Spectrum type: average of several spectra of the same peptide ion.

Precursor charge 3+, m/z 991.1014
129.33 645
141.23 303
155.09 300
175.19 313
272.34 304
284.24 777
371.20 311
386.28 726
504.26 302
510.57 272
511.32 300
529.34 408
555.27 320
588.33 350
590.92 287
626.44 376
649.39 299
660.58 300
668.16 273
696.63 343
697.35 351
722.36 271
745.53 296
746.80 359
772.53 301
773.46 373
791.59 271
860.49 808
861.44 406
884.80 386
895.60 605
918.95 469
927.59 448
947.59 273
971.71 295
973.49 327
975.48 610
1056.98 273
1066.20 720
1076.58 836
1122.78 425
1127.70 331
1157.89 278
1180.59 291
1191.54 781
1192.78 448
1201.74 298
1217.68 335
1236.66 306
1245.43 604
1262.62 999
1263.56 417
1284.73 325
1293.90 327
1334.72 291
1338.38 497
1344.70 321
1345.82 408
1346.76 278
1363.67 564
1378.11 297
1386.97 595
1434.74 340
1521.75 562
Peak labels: 175.19 y1, 272.34 y2, 386.28 y3, 588.33 y5, 773.46 y7, 860.49 y8, 975.48 y9, 1076.58 y10, 1191.54 y11, 1262.62 y12, 1363.67 y13, 1434.74 y14, 1521.75 y15, 1066.20 y22++, 1122.78 y23++, 1157.89 y24++, 772.53 y24+++, 1201.74 y25++, 1245.43 y26++, 1338.38 y28++, 1386.97 y29++, 1293.90 b29++, 971.71 y20-NH3++, 861.44 y8 M+1, 1263.56 y12 M+1
Top hit: GAAPADSSAIGDSHAAASATADTDSNASDNPR
Conf.: 0.99
Mods: none | Monoisotopic mass: 2970.2823 Da | Explained intensity: 48% | Stretches of unproven order: G1-A3, A5-D6, G11-A17, N26-A27, S28-D29

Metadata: Material from Zea mays was analysed. Note that fragmentation was by HCD. Fragments were measured at unit resolution, so match them within 0.5 m/z.